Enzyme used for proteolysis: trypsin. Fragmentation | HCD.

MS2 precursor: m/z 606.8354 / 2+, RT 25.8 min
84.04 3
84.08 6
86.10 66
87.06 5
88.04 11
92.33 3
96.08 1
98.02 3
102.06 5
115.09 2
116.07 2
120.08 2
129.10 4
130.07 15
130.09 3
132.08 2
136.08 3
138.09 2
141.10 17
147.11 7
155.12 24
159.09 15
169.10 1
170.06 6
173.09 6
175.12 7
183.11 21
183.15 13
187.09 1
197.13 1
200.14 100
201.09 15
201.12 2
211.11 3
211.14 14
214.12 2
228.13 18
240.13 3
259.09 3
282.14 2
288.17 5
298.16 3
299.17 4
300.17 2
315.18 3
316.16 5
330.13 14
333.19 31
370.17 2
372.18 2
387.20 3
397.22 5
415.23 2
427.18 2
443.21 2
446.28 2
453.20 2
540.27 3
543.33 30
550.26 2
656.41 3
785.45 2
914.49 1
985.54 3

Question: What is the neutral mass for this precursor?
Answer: 1211.656 Da [(m/z − 1.00728) × 2].

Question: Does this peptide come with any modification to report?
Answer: No, none to report.

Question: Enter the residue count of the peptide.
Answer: Length: 10 residues.

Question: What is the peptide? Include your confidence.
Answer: NIAEEIPIWK - 99%

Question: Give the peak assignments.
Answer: 200.14 a2, 86.10 imm. L/I, 333.19 y2, 543.33 y4, 228.13 b2, 201.09 internal AE, 159.09 imm. W, 211.14 internal IP, 330.13 internal AEE, 183.15 internal IP-CO, 147.11 y1, 84.08 imm. K-NH3, 173.09 internal AE-CO, 397.22 internal PIW, 87.06 a1, 316.16 y2-NH3, 102.06 imm. E, 129.10 y1-H2O, 299.17 b3, 130.09 y1-NH3, 259.09 internal EE, 84.04 imm. E-H2O, 985.54 y8, 315.18 y2-H2O, 211.11 b2-NH3, 656.41 y5, 443.21 internal IAEE, 282.14 b3-NH3, 300.17 internal IW, 785.45 y6, 372.18 internal EEI, 446.28 y3, 914.49 y7

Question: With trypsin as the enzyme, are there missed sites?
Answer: No missed cleavages.

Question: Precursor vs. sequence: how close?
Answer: Against the calculated m/z of 606.8348, the error is +1.0 ppm.

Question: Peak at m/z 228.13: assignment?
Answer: The m/z 228.13 peak is b2, meaning the first 2 residues (NI), charge 1+.

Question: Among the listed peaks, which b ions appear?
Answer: b2 and b3.